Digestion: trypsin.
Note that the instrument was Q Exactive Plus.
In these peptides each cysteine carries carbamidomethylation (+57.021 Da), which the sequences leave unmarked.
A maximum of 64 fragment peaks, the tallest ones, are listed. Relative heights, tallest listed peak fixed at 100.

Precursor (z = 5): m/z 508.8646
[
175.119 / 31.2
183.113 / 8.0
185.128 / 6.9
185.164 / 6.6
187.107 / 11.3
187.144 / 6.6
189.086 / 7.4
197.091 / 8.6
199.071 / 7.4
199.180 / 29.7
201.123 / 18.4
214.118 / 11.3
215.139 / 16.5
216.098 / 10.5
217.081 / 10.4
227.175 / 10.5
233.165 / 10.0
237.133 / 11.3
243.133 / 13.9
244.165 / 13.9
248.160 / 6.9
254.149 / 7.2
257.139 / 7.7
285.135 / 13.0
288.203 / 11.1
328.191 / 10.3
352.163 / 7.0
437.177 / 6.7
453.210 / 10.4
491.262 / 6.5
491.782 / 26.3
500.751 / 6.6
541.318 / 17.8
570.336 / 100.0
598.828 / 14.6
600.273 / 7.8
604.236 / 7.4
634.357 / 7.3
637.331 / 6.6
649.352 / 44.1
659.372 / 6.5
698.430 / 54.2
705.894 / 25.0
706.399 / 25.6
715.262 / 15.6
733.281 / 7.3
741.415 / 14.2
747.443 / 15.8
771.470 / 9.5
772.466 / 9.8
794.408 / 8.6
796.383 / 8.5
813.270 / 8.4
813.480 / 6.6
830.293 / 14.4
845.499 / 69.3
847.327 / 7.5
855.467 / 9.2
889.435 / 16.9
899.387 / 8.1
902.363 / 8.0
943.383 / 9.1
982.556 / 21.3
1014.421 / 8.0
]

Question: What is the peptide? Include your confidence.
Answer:
* VNESTHYDLALTDVHFKPGQIR (very strong)

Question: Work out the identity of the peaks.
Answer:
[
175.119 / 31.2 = y1+
183.113 / 8.0 = unknown
185.128 / 6.9 = int. LA
185.164 / 6.6 = unknown
187.107 / 11.3 = unknown
187.144 / 6.6 = int. LT-CO
189.086 / 7.4 = int. ST
197.091 / 8.6 = b2-NH3+
199.071 / 7.4 = int. ES-H2O
199.180 / 29.7 = unknown
201.123 / 18.4 = unknown
214.118 / 11.3 = b2+
215.139 / 16.5 = int. LT
216.098 / 10.5 = unknown
217.081 / 10.4 = int. ES
227.175 / 10.5 = unknown
233.165 / 10.0 = unknown
237.133 / 11.3 = int. VH
243.133 / 13.9 = unknown
244.165 / 13.9 = unknown
248.160 / 6.9 = unknown
254.149 / 7.2 = unknown
257.139 / 7.7 = int. HF-CO
285.135 / 13.0 = int. HF
288.203 / 11.1 = y2+
328.191 / 10.3 = y8+++
352.163 / 7.0 = int. DVH
437.177 / 6.7 = unknown
453.210 / 10.4 = int. TDVH
491.262 / 6.5 = unknown
491.782 / 26.3 = y8++
500.751 / 6.6 = unknown
541.318 / 17.8 = y9++
570.336 / 100.0 = y5+
598.828 / 14.6 = y10++
600.273 / 7.8 = unknown
604.236 / 7.4 = unknown
634.357 / 7.3 = unknown
637.331 / 6.6 = unknown
649.352 / 44.1 = y11++
659.372 / 6.5 = unknown
698.430 / 54.2 = y6+
705.894 / 25.0 = y12++
706.399 / 25.6 = y12++ 13C
715.262 / 15.6 = unknown
733.281 / 7.3 = unknown
741.415 / 14.2 = y13++
747.443 / 15.8 = unknown
771.470 / 9.5 = unknown
772.466 / 9.8 = unknown
794.408 / 8.6 = unknown
796.383 / 8.5 = unknown
813.270 / 8.4 = unknown
813.480 / 6.6 = unknown
830.293 / 14.4 = unknown
845.499 / 69.3 = y7+
847.327 / 7.5 = unknown
855.467 / 9.2 = y15++
889.435 / 16.9 = unknown
899.387 / 8.1 = unknown
902.363 / 8.0 = unknown
943.383 / 9.1 = unknown
982.556 / 21.3 = y8+
1014.421 / 8.0 = unknown
]

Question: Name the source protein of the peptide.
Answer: Tripeptidyl peptidase 2 (TPP2, A0AC11CJ91), residues 658 to 679; it is shared, with other genes numbering 1.

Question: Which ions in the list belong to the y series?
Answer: y1, y2, y5, y6, y7, y8, y9, y10, y11, y12, y13 and y15.

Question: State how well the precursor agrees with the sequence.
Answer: The calculated m/z is 508.8637, so the error is +1.8 ppm.